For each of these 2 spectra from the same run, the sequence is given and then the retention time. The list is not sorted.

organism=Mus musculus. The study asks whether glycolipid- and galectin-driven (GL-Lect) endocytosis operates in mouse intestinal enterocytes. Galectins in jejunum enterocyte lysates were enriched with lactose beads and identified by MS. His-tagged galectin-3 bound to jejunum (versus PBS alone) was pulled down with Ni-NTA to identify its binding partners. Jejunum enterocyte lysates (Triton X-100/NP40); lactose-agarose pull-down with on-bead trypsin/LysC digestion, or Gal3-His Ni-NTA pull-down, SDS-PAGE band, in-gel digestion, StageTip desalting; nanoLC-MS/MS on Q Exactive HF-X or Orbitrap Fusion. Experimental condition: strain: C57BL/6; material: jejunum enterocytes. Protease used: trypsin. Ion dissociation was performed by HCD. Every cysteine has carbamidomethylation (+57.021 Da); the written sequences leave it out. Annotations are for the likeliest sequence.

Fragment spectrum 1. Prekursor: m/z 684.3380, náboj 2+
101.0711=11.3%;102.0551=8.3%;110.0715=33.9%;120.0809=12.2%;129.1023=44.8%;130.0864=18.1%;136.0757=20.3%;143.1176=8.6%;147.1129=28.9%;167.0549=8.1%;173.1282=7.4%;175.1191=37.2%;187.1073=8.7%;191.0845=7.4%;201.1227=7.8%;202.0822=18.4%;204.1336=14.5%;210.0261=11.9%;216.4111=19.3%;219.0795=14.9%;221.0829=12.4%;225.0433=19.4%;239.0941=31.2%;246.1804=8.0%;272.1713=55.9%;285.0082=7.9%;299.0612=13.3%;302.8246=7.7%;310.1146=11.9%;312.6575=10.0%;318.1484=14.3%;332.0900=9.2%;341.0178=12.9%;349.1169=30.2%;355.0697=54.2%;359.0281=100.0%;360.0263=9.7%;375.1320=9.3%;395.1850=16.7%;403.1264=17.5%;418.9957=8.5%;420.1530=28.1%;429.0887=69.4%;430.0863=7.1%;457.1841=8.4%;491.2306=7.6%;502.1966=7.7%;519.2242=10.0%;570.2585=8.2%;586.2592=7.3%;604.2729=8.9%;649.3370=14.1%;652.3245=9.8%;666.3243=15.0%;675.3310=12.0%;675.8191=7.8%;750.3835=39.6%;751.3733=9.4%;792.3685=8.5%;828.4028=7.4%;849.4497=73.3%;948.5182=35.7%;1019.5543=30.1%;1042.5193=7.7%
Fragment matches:
y1+: 147.1129
y2+: 246.1804
y6+: 649.3370
y7+: 750.3835
y8+: 849.4497
y9+: 948.5182
y10+: 1019.5543
b2+: 202.0822
b3+: 349.1169
b4+: 420.1530
b5+: 519.2242
y1-H2O+: 129.1023
y1-NH3+: 130.0864
b3-NH3+: 332.0900
b4-NH3+: 403.1264
b5-NH3+: 502.1966
a5+: 491.2306
parent-H2O++: 675.3310
parent-NH3++: 675.8191
int(M(+15.99)AV): 318.1484
Assignment: SNM(+15.99)AVVTCGSVVK 99%
RT: 37.5 min

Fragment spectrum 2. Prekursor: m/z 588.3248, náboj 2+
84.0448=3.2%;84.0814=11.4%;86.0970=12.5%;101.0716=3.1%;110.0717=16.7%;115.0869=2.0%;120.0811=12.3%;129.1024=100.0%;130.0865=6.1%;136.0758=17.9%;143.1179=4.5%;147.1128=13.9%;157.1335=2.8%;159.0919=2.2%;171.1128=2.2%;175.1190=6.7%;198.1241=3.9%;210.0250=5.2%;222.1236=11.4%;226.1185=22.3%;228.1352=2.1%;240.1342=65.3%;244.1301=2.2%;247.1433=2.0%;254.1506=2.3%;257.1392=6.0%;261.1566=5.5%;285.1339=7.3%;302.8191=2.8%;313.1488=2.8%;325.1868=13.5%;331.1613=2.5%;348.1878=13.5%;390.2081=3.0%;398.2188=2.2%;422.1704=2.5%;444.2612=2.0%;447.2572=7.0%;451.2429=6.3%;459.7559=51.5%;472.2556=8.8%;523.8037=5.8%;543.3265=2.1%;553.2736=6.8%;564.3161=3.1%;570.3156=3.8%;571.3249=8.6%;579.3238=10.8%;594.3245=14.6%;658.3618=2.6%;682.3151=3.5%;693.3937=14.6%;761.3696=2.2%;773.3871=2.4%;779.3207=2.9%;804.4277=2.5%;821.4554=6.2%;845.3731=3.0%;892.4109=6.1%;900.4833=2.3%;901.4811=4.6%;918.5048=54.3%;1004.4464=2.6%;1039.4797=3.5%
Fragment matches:
y1+: 147.1128
y2+: 261.1566
y3+: 348.1878
y4+: 447.2572
y5+: 594.3245
y6+: 693.3937
y7+: 821.4554
y8+: 918.5048
y8++: 459.7559
y9++: 523.8037
y1-H2O+: 129.1024
y1-NH3+: 130.0865
y2-NH3+: 244.1301
y3-NH3+: 331.1613
y7-NH3+: 804.4277
y8-NH3+: 901.4811
y8-NH3++: 451.2429
b2-H2O+: 240.1342
b5-H2O+: 564.3161
parent-H2O++: 579.3238
int(PQ-CO): 198.1241
int(PQ): 226.1185
int(QV): 228.1352
int(VF): 247.1433
int(PQV): 325.1868
int(PQVF): 472.2556
int(PQVFV): 571.3249
E-H2O immonium: 84.0448
K-NH3 immonium: 84.0814
Q immonium: 101.0716
F immonium: 120.0811
Assignment: EKPQVFVSNK 99%
RT: 44.9 min